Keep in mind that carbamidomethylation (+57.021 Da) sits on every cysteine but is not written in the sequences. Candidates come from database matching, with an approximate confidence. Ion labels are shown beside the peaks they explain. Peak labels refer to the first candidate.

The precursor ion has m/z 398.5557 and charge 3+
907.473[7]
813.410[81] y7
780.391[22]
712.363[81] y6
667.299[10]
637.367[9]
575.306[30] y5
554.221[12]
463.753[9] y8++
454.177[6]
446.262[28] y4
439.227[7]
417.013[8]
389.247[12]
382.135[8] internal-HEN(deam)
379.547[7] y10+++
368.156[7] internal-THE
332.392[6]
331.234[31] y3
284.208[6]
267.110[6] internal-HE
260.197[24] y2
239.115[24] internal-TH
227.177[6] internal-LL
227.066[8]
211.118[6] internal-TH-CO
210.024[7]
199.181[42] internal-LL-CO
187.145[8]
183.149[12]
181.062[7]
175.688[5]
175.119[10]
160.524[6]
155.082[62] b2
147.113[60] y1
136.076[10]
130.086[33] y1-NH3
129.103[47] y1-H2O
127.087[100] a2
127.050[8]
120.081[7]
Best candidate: GPLLTHEN(deam)ALK [99%]
Modifications: deamidation on N8
Chemical formula: C53H88N14O17
Calculated monoisotopic mass: 1192.6452 Da
Precursor mass error: +0.1 ppm
Matched intensity: 78%
Cleavages seen: 10 of 10
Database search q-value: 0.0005
From protein: Uncharacterized protein C05D11.1-like (LOC113501061, A0A7E5WAX2)
Residues the ladder does not order: none

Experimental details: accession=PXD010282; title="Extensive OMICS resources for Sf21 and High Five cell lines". Species in the dataset: Spodoptera frugiperda and Trichoplusia ni. Conditions of this sample: strain: High Five; material: cells; extract: tryptic peptides, high pH reversed-phase prefractionated; method: MaxQuant Andromeda peak list, HCD FTMS. enzyme=trypsin. Fragment peaks have been charge-reduced to 1+ wherever their charge could be determined.